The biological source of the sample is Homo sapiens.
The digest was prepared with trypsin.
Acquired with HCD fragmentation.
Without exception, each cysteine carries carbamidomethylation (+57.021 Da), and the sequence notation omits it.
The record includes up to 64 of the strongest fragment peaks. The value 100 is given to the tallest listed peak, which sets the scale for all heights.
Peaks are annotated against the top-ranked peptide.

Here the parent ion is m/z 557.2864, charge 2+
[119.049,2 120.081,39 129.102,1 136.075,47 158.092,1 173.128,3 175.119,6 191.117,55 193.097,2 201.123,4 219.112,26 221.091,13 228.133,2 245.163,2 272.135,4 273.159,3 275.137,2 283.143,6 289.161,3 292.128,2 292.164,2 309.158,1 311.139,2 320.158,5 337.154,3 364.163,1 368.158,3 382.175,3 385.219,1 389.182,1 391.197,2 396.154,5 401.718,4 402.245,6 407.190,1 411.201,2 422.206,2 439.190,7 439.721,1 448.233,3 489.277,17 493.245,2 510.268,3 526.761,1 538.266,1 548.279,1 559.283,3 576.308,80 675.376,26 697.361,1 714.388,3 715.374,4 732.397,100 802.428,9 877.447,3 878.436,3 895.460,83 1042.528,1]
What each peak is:
ion	m/z
y1	175.119
y2	289.161
y3	402.245
y4	489.277
y5	576.308
y6	675.376
y7	732.397
y8	895.460
y8^2+	448.233
y9	1042.528
b2	219.112
b3	382.175
b5	538.266
y1-NH3	158.092
y2-NH3	272.135
y3-NH3	385.219
y5-NH3	559.283
y7-H2O	714.388
y7-NH3	715.374
y8-H2O	877.447
y8-NH3	878.436
y8-NH3^2+	439.721
b3-H2O	364.163
a2	191.117
a5	510.268
precursor-H2O^2+	548.279
int(SL-CO)	173.128
int(YG-CO)	193.097
int(SL)	201.123
int(YG)	221.091
int(LN)	228.133
int(FY-CO)	283.143
int(FY)	311.139
int(YGV)	320.158
int(FYG)	368.158
int(YGVS)	407.190
imm F	120.081
imm Y	136.075
First choice: AFYGVSSLNR (near certain)
Modifications: none; Backbone bonds with an ion: 9 of 9; Source protein: Zinc finger protein 2 (ZNF2, Q9BSG1); Residues: 321-330; Protein's organism: Homo sapiens; Measured neutral mass: 1112.558 Da; Stretches of unproven order: none